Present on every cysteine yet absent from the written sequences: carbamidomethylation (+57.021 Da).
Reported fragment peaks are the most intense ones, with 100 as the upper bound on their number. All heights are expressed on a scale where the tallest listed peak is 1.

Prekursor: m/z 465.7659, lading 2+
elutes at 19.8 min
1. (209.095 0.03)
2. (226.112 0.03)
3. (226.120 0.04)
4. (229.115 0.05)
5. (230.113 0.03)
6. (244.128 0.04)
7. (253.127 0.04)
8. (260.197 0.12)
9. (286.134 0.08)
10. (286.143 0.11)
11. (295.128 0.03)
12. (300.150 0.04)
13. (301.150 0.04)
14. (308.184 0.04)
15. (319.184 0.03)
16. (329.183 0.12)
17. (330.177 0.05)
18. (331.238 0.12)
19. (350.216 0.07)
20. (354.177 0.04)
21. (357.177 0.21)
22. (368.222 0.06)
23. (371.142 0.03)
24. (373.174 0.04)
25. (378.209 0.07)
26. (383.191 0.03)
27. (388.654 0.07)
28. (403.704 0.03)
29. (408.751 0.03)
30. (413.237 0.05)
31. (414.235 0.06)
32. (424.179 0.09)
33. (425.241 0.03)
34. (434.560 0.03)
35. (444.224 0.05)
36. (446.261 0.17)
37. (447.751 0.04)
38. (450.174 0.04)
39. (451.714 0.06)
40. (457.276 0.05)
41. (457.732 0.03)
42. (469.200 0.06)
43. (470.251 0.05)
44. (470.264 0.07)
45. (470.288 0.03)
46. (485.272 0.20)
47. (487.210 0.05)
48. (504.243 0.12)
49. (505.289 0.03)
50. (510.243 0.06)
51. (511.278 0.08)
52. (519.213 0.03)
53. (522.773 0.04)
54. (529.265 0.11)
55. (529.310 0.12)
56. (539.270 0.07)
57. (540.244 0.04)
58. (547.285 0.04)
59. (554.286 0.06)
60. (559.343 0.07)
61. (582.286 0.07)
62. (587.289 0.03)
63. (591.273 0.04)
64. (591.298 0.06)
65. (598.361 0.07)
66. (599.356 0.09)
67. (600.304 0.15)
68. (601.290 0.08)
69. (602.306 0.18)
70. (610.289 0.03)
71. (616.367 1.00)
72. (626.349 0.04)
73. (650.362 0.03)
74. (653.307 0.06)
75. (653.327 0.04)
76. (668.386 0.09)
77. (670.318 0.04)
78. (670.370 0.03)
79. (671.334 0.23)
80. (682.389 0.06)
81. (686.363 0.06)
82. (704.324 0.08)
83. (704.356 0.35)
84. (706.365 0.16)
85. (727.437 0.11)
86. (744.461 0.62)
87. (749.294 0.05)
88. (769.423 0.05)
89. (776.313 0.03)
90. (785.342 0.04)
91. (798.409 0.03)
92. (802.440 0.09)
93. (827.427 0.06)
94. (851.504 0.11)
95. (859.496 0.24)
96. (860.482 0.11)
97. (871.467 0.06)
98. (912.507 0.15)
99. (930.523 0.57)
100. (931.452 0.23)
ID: ADKGLDALK
Assignment confidence: 99%
Mods: none
Precursor mass error: -1.0 ppm
Explained intensity: 45%
Cleavages seen: 7 of 8
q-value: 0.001
Protein's organism: Caulobacter vibrioides
Observed mass: 929.517 Da
Fragment matches: y2 (260.197); y3 (331.238); y4 (446.261); y5 (559.343); y6 (616.367); y7 (744.461); y8 (859.496); b5 (485.272); b6 (600.304); b7 (671.334); y6-18 (598.361); y7-17 (727.437); b4-18 (354.177); b6-18 (582.286); b7-18 (653.327); a5 (457.276); prec (930.523); int. DKG (301.150); int. GLDA (357.177); int. LDAL (413.237); int. DKGL (414.235)

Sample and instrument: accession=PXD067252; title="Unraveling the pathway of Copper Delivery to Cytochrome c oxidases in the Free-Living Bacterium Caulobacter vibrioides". The sample was taken from Caulobacter vibrioides NA1000. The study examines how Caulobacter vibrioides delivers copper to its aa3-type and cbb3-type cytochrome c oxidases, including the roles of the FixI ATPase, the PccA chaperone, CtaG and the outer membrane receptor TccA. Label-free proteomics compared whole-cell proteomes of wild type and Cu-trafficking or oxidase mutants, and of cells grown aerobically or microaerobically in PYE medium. Conditions of this sample: strain: NA1000; material: whole cells. Peptides were generated by digestion with trypsin. Measured on timsTOF Pro.